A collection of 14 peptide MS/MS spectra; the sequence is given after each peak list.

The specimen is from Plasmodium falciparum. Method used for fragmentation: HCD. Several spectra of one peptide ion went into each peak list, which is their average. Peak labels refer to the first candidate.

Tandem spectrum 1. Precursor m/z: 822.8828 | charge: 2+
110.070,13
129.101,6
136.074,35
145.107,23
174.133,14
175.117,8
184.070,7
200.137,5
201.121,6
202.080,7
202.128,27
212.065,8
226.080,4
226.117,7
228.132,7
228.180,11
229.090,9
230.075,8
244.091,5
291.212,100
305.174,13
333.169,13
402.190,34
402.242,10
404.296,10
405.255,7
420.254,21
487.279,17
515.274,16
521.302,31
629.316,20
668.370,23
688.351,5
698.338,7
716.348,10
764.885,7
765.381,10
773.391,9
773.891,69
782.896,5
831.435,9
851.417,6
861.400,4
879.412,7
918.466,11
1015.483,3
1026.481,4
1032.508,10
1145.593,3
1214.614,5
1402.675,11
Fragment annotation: 291.212 y1, 420.254 y2, 521.302 y3, 668.370 y4, 831.435 y5, 918.466 y6, 1032.508 y7, 1145.593 y8, 202.128 b1, 333.169 b2, 402.242 y2-H2O, 1015.483 y7-NH3, 1214.614 y9-H3PO4, 402.190 b3-H3PO4, 515.274 b4-H3PO4, 629.316 b5-H3PO4, 716.348 b6-H3PO4, 879.412 b7-H3PO4, 1026.481 b8-H3PO4, 174.133 a1, 305.174 a2, 773.891 precursor-H3PO4 2+, 184.070 int(NS-H2O), 200.137 int(LN-CO), 202.080 int(NS), 228.132 int(LN), 136.074 immonium Y, 145.107 cleaved tag
Peptide call: [iTRAQ4plex]-GMS[Phospho]LNSYFTEK[iTRAQ4plex] - confident, 99%
Explained intensity: 75%

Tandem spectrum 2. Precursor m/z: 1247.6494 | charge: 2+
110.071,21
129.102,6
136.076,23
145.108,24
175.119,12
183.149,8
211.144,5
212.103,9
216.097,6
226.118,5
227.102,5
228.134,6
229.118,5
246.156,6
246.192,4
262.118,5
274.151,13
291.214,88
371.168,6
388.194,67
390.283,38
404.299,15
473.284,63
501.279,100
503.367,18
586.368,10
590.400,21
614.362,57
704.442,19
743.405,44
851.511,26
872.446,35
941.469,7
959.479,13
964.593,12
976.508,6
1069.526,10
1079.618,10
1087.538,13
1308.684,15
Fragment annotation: 291.214 y1, 390.283 y2, 503.367 y3, 590.400 y4, 704.442 y5, 851.511 y6, 964.593 y7, 1079.618 y8, 1308.684 y10, 274.151 b1, 388.194 b2, 501.279 b3, 614.362 b4, 743.405 b5, 872.446 b6, 959.479 b7, 1087.538 b8, 371.168 b2-NH3, 941.469 b7-H2O, 1069.526 b8-H2O, 246.156 a1, 473.284 a3, 586.368 a4, 216.097 int(SQ), 228.134 int(NI), 229.118 int(DI), 262.118 int(FN), 145.108 cleaved tag
Peptide call: [iTRAQ4plex]-ENILEESQVNDDIFNSLVK[iTRAQ4plex] - confident, 99%
Explained intensity: 86%

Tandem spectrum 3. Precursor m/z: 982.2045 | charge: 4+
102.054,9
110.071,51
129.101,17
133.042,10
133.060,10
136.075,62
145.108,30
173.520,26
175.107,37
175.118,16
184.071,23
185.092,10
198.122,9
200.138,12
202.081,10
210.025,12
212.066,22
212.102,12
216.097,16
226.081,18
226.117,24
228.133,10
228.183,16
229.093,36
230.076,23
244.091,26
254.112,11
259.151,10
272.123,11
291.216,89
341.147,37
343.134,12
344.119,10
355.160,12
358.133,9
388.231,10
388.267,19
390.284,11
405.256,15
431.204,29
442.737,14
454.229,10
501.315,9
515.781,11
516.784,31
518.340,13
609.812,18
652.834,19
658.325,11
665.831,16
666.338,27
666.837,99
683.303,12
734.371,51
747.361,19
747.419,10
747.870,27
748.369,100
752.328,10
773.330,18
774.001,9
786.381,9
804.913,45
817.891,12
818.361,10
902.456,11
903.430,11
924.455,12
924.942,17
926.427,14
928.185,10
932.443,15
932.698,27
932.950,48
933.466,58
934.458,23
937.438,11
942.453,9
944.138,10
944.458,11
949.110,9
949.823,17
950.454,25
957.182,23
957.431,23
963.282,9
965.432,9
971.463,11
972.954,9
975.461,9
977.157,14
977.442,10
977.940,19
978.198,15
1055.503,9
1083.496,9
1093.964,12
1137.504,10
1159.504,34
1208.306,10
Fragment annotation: 291.216 y1, 390.284 y2, 518.340 y3, 747.419 y5, 442.737 y6 2+, 818.361 y12 2+, 1159.504 y18 2+, 773.330 y18 3+, 903.430 y21 3+, 965.432 y23 3+, 431.204 b3, 516.784 b7 2+, 609.812 b9 2+, 666.837 b10 2+, 748.369 b11 2+, 804.913 b12 2+, 501.315 y3-NH3, 752.328 y11-NH3 2+, 658.325 b10-NH3 2+, 977.940 precursor-NH3 4+, 341.147 int(PQD), 358.133 int(NDQ), 454.229 int(IPQD), 683.303 int(PQDIND), 102.054 immonium E, 110.071 immonium H, 136.075 immonium Y, 145.108 cleaved tag, 978.198 precursor-NH3 4+ M+1
Peptide call: [iTRAQ4plex]-GNDTIK[iTRAQ4plex]DGENYIPQDINDDEYDDNHNDQVK[iTRAQ4plex] - fairly confident, 90%
Explained intensity: 41%

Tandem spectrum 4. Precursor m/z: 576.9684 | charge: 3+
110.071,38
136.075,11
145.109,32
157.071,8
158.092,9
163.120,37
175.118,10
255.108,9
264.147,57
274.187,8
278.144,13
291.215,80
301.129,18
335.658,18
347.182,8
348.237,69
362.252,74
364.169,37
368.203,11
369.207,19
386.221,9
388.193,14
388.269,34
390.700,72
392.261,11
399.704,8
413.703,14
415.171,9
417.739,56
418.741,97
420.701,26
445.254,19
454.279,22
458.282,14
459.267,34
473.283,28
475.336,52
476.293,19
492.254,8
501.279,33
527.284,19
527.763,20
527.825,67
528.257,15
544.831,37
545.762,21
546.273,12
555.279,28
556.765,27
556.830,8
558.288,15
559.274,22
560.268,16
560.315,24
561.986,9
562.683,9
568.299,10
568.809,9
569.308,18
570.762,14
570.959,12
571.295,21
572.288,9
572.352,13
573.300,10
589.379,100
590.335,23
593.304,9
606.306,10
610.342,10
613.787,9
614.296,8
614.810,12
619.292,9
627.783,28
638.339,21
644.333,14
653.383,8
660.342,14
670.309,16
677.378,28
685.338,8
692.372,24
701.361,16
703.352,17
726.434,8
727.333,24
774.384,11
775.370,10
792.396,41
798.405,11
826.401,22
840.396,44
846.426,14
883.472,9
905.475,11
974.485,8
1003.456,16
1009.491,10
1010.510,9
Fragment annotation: 291.215 y1, 362.252 y2, 475.336 y3, 589.379 y4, 726.434 y5, 445.254 y6 2+, 614.810 y9 2+, 388.193 b2, 501.279 b3, 638.339 b4, 840.396 b6, 420.701 b6 2+, 1003.456 b7, 570.762 b8 2+, 627.783 b9 2+, 274.187 y1-NH3, 572.352 y4-NH3, 473.283 a3, 610.342 a4, 570.959 precursor-H2O 3+, 571.295 precursor-NH3 3+, 415.171 int(YHN), 528.257 int(YHNI), 110.071 immonium H, 136.075 immonium Y, 145.109 cleaved tag
Peptide call: [iTRAQ4plex]-ENIHSDYHNIAK[iTRAQ4plex] - confident, 99%
Explained intensity: 33%

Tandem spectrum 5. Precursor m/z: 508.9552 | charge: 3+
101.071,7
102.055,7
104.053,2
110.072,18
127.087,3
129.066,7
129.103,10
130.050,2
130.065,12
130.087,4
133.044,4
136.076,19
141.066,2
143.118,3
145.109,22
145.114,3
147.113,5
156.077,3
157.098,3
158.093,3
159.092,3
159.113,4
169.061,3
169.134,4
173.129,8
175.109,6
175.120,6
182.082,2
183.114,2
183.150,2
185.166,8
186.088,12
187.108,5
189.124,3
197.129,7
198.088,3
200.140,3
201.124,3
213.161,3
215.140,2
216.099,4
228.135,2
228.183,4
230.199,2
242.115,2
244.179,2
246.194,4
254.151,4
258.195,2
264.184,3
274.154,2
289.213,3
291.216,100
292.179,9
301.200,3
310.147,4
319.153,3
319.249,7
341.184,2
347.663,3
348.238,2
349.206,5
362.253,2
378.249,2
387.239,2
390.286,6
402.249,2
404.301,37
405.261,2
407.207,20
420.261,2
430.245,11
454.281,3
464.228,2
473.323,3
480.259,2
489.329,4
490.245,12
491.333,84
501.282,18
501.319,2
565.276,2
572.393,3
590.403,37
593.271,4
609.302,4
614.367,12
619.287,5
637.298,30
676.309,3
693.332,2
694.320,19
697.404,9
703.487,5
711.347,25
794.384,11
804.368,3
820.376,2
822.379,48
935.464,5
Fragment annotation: 291.216 y1, 404.301 y2, 491.333 y3, 590.403 y4, 703.487 y5, 292.179 b1, 407.207 b2, 637.298 b4, 694.320 b5, 822.379 b6, 935.464 b7, 473.323 y3-H2O, 572.393 y4-H2O, 490.245 b3-H2O, 619.287 b4-H2O, 676.309 b5-H2O, 804.368 b6-H2O, 264.184 a1, 480.259 a3, 609.302 a4, 794.384 a6, 158.093 int(GQ-CO), 159.113 int(VS-CO), 173.129 int(SL-CO), 183.114 int(SL-H2O), 185.166 int(IV-CO), 186.088 int(GQ), 187.108 int(VS), 201.124 int(SL), 213.161 int(IV), 101.071 immonium Q, 102.055 immonium E, 145.109 cleaved tag
Peptide call: [iTRAQ4plex]-FDTEGQIVSLK[iTRAQ4plex] - confident, 99%
Explained intensity: 62%

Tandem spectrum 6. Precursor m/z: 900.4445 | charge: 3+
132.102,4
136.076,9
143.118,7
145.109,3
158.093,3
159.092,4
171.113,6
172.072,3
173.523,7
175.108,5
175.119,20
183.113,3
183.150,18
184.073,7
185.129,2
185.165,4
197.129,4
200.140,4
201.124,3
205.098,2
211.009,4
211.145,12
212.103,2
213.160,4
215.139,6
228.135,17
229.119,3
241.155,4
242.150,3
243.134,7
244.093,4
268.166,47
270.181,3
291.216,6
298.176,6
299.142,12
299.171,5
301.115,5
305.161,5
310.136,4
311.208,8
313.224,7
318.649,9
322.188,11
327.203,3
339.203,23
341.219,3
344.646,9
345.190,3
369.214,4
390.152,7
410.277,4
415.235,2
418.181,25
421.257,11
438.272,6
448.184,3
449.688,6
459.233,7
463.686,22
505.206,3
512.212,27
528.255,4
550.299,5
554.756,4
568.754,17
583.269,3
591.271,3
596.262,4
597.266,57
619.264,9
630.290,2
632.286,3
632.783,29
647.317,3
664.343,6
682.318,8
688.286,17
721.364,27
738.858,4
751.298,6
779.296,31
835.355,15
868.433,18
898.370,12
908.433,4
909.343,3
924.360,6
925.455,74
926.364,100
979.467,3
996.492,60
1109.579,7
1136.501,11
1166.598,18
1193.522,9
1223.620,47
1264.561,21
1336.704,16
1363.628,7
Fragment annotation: 175.119 y1, 322.188 y2, 421.257 y3, 550.299 y4, 664.343 y5, 721.364 y6, 868.433 y7, 925.455 y8, 996.492 y9, 1109.579 y10, 1166.598 y11, 1223.620 y12, 1336.704 y13, 345.190 b2, 459.233 b3, 619.264 b4, 779.296 b5, 926.364 b6, 1136.501 b8, 1193.522 b9, 1264.561 b10, 1363.628 b11, 158.093 y1-NH3, 305.161 y2-NH3, 647.317 y5-NH3, 908.433 y8-NH3, 979.467 y9-NH3, 909.343 b6-NH3, 591.271 a4, 751.298 a5, 898.370 a6, 143.118 int(LG-CO), 171.113 int(LG), 172.072 int(GN), 183.150 int(PL-CO), 185.129 int(IA), 185.165 int(VL-CO), 201.124 int(EV-CO), 205.098 int(GF), 211.145 int(PL), 213.160 int(VL), 228.135 int(GAV), 229.119 int(EV), 242.150 int(LGA), 244.093 int(EN), 268.166 int(PLG), 270.181 int(VLG), 299.171 int(GGIA), 301.115 int(GNE), 327.203 int(VLGG), 339.203 int(PLGA), 341.219 int(LGAV), 415.235 int(FPLG), 438.272 int(PLGAV), 448.184 int(FGNE), 145.109 cleaved tag
Peptide call: [iTRAQ4plex]-AENC[Carbamidomethyl]C[Carbamidomethyl]FPLGAVLGGIAGFGNEVFR - confident, 99%
Explained intensity: 65%

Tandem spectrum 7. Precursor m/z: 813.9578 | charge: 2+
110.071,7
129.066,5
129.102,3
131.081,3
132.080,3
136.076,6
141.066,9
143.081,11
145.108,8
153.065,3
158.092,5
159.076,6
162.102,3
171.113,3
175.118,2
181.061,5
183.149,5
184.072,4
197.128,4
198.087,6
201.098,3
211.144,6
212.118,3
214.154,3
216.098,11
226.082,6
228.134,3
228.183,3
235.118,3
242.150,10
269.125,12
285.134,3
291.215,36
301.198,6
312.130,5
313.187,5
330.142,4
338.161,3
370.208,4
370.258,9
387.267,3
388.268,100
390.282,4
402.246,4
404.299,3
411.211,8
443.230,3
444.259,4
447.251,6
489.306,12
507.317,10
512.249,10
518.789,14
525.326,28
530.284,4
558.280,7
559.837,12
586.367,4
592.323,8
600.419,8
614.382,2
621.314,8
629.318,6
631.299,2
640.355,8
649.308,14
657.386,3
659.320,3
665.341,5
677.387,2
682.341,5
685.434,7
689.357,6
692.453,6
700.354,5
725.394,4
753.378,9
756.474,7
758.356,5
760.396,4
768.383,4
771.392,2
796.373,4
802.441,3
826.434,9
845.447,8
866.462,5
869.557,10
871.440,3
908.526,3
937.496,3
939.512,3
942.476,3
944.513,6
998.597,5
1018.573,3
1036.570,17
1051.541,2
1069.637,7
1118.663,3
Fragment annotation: 175.118 y1, 586.367 y5, 685.434 y6, 756.474 y7, 869.557 y8, 998.597 y9, 1069.637 y10, 677.387 y12 2+, 411.211 b2, 558.280 b3, 629.318 b4, 758.356 b5, 871.440 b6, 942.476 b7, 158.092 y1-NH3, 530.284 a3, 110.071 immonium H, 145.108 cleaved tag
Peptide call: [iTRAQ4plex]-EHFAELAVNAILR - fairly confident, 90%
Explained intensity: 14%

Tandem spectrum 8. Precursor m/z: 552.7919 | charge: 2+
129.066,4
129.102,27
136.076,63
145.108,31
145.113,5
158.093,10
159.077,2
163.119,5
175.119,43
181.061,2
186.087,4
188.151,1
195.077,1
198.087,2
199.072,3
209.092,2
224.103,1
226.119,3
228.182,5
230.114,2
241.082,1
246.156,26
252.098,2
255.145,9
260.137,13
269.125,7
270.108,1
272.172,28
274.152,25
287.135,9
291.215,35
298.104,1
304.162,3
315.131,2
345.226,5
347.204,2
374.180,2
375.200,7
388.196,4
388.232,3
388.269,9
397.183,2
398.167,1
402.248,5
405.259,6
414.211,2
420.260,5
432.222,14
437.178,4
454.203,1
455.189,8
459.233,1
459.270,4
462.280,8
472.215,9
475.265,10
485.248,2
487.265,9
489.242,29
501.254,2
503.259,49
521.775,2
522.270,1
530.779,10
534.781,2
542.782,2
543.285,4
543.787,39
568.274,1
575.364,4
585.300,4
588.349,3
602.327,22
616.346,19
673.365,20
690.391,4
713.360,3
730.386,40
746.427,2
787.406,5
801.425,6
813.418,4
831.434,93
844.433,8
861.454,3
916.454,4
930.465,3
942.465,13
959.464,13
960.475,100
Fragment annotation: 175.119 y1, 304.162 y2, 489.242 y4, 602.327 y5, 730.386 y7, 831.434 y8, 274.152 b1, 375.200 b2, 432.222 b3, 503.259 b4, 616.346 b5, 673.365 b6, 801.425 b7, 930.465 b8, 158.093 y1-NH3, 287.135 y2-NH3, 472.215 y4-NH3, 585.300 y5-NH3, 713.360 y7-NH3, 813.418 y8-H2O, 414.211 b3-H2O, 485.248 b4-H2O, 246.156 a1, 347.204 a2, 475.265 a4, 588.349 a5, 543.787 precursor-H2O 2+, 129.066 int(GA), 159.077 int(TG), 186.087 int(GQ), 230.114 int(TGA), 315.131 int(GQE), 145.108 cleaved tag
Peptide call: [iTRAQ4plex]-ETGAIGQER - confident, 99%
Explained intensity: 53%

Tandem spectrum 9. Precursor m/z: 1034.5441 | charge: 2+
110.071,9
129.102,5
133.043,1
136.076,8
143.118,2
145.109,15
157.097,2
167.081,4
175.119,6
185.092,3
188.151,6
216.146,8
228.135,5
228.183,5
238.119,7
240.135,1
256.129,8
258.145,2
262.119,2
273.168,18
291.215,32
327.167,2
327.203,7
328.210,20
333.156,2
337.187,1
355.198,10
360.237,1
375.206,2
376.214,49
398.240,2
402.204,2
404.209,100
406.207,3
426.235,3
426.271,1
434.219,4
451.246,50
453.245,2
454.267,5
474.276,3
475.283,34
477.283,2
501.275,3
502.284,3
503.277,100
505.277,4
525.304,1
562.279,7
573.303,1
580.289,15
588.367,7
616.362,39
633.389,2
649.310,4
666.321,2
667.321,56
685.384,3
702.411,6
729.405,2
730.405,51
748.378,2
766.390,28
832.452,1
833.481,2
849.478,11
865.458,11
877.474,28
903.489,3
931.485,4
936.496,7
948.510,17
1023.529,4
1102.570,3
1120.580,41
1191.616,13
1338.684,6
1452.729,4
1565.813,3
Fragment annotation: 291.215 y1, 451.246 y2, 580.289 y3, 667.321 y4, 766.390 y5, 865.458 y6, 936.496 y7, 1023.529 y8, 1120.580 y9, 1191.616 y10, 1338.684 y11, 1452.729 y12, 1565.813 y13, 216.146 b1, 273.168 b2, 404.209 b3, 503.277 b4, 616.362 b5, 730.405 b6, 877.474 b7, 948.510 b8, 434.219 y2-NH3, 562.279 y3-H2O, 649.310 y4-H2O, 748.378 y5-H2O, 1102.570 y9-H2O, 931.485 b8-NH3, 188.151 a1, 376.214 a3, 475.283 a4, 588.367 a5, 702.411 a6, 849.478 a7, 157.097 int(PS-CO), 167.081 int(PS-H2O), 185.092 int(PS), 228.135 int(LN), 238.119 int(APS-H2O), 240.135 int(SAV-H2O), 256.129 int(APS), 258.145 int(SAV), 262.119 int(NF), 327.167 int(APSA), 327.203 int(VLN), 333.156 int(NFA), 355.198 int(PSAV), 375.206 int(LNF), 454.267 int(PSAVV), 474.276 int(VLNF), 133.043 immonium C(cam), 145.109 cleaved tag
Peptide call: [iTRAQ4plex]-AGMVLNFAPSAVVSEC[Carbamidomethyl]K[iTRAQ4plex] - confident, 99%
Explained intensity: 89%

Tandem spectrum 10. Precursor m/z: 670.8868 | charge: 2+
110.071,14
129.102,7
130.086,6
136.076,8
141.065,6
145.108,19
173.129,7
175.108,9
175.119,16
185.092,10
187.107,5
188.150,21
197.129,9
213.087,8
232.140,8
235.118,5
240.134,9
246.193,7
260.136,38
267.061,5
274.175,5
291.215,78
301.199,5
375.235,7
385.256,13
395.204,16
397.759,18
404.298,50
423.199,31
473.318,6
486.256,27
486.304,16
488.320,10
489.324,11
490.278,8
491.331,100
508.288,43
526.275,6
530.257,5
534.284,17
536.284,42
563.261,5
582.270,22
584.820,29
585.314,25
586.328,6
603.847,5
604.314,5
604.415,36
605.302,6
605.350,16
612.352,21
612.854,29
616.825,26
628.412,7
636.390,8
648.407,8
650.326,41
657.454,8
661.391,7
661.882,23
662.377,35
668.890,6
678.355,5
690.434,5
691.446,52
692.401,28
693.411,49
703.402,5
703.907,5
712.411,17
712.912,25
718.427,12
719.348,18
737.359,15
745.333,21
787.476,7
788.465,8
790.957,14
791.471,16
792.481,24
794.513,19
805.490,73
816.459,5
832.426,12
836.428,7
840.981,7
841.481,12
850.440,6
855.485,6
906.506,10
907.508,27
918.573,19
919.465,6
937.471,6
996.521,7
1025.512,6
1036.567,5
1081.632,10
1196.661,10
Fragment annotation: 291.215 y1, 404.298 y2, 491.331 y3, 604.415 y4, 691.446 y5, 805.490 y6, 918.573 y7, 1081.632 y8, 260.136 b1, 423.199 b2, 536.284 b3, 650.326 b4, 737.359 b5, 850.440 b6, 937.471 b7, 473.318 y3-H2O, 787.476 y6-H2O, 788.465 y6-NH3, 719.348 b5-H2O, 832.426 b6-H2O, 919.465 b7-H2O, 232.140 a1, 395.204 a2, 508.288 a3, 661.882 precursor-H2O 2+, 662.377 precursor-NH3 2+, 136.076 immonium Y, 145.108 cleaved tag
Peptide call: [iTRAQ4plex]-DYINSLSLK[iTRAQ4plex] - confident, 99%
Explained intensity: 48%

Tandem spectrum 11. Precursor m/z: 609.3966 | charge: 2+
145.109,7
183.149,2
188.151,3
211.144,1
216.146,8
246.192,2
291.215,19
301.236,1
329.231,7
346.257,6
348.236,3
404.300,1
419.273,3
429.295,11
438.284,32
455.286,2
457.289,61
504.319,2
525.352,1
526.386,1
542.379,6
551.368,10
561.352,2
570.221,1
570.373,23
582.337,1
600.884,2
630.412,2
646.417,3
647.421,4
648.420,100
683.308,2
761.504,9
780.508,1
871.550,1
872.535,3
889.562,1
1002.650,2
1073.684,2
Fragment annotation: 291.215 y1, 438.284 y2, 551.368 y3, 648.420 y4, 761.504 y5, 889.562 y6, 1002.650 y7, 216.146 b1, 329.231 b2, 457.289 b3, 570.373 b4, 780.508 b6, 630.412 y4-H2O, 872.535 y6-NH3, 188.151 a1, 301.236 a2, 429.295 a3, 542.379 a4, 600.884 precursor-NH3 2+, 183.149 int(IP-CO), 211.144 int(IP), 145.109 cleaved tag
Peptide call: [iTRAQ4plex]-ALQIPLFK[iTRAQ4plex] - confident, 99%
Explained intensity: 89%

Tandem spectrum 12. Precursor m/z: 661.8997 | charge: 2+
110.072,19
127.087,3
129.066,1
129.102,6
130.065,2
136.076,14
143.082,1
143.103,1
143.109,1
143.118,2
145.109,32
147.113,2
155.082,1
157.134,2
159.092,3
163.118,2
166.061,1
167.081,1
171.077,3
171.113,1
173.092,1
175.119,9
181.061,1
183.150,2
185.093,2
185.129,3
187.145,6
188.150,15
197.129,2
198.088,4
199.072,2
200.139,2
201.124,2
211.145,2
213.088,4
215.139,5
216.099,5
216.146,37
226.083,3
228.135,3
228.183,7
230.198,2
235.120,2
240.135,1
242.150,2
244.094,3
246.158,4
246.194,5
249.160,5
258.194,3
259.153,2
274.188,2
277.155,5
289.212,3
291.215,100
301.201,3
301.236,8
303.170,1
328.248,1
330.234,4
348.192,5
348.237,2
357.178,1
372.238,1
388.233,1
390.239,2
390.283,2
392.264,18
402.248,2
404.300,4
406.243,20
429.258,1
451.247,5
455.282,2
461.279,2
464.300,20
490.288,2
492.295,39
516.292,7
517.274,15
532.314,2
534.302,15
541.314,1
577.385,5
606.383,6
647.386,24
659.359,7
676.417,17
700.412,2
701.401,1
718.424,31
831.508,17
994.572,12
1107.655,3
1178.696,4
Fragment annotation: 291.215 y1, 406.243 y2, 534.302 y3, 647.386 y4, 718.424 y5, 831.508 y6, 994.572 y7, 1107.655 y8, 216.146 b1, 492.295 b3, 676.417 b5, 274.188 y1-NH3, 388.233 y2-H2O, 516.292 y3-H2O, 517.274 y3-NH3, 700.412 y5-H2O, 701.401 y5-NH3, 188.150 a1, 301.236 a2, 464.300 a3, 157.134 int(LA-CO), 185.129 int(LA), 216.099 int(QD-CO), 242.150 int(LQ), 244.094 int(QD), 249.160 int(IY-CO), 277.155 int(IY), 348.192 int(YLA), 357.178 int(LQD), 390.239 int(IYL), 461.279 int(IYLA), 136.076 immonium Y, 145.109 cleaved tag
Peptide call: [iTRAQ4plex]-AIYLALQDK[iTRAQ4plex] - confident, 99%
Explained intensity: 70%

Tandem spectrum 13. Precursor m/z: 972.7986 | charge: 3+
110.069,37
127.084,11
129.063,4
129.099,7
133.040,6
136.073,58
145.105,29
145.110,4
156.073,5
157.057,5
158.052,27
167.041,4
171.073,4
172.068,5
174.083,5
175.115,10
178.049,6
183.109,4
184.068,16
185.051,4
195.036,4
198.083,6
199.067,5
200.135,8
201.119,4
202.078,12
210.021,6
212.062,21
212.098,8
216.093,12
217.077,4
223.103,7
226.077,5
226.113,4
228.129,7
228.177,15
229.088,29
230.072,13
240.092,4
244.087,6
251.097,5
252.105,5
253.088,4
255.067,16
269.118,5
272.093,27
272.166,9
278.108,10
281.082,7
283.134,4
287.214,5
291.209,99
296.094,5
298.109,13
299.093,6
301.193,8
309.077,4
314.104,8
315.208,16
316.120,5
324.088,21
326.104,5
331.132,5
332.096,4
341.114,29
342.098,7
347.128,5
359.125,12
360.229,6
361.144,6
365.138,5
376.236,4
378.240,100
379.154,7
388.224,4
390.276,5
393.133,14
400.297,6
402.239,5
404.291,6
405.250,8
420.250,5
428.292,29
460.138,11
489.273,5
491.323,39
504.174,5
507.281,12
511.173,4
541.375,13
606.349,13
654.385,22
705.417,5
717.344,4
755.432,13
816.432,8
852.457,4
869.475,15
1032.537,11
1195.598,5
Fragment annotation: 291.209 y1, 378.240 y2, 507.281 y3, 606.349 y4, 705.417 y5, 315.208 b2, 428.292 b3, 541.375 b4, 816.432 b6, 360.229 y2-H2O, 489.273 y3-H2O, 287.214 a2, 400.297 a3, 332.096 int(C[Carbamidomethyl]NG), 133.040 immonium C(cam), 145.105 cleaved tag
Peptide call: [iTRAQ4plex]-GIIIC[Carbamidomethyl]DTSEGTQIC[Carbamidomethyl]NGC[Carbamidomethyl]GMVVESK[iTRAQ4plex] - fairly confident, 90%
Explained intensity: 30%

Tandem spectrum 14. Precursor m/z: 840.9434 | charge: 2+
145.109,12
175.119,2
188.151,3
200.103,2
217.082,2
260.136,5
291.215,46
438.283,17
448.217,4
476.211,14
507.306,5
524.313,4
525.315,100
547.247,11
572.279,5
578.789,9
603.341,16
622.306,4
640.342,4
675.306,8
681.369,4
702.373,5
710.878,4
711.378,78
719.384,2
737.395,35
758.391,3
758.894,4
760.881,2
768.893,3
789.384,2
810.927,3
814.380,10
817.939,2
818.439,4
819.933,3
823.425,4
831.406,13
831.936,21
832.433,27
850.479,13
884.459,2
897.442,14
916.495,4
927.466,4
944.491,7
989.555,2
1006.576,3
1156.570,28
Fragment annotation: 291.215 y1, 438.283 y2, 525.315 y3, 640.342 y4, 737.395 y5, 850.479 y6, 1006.576 y7, 603.341 y9 2+, 711.378 y11 2+, 260.136 b1, 476.211 b3, 547.247 b4, 675.306 b5, 831.406 b6, 944.491 b7, 1156.570 b9, 578.789 b9 2+, 622.306 b10 2+, 507.306 y3-H2O, 719.384 y5-H2O, 989.555 y7-NH3, 702.373 y11-H2O 2+, 814.380 b6-NH3, 927.466 b7-NH3, 448.217 a3, 916.495 a7, 831.936 precursor-H2O 2+, 832.433 precursor-NH3 2+, 200.103 int(AQ), 217.082 int(SE), 145.109 cleaved tag
Peptide call: [iTRAQ4plex]-DSEAQRLPDSFK[iTRAQ4plex] - confident, 99%
Explained intensity: 88%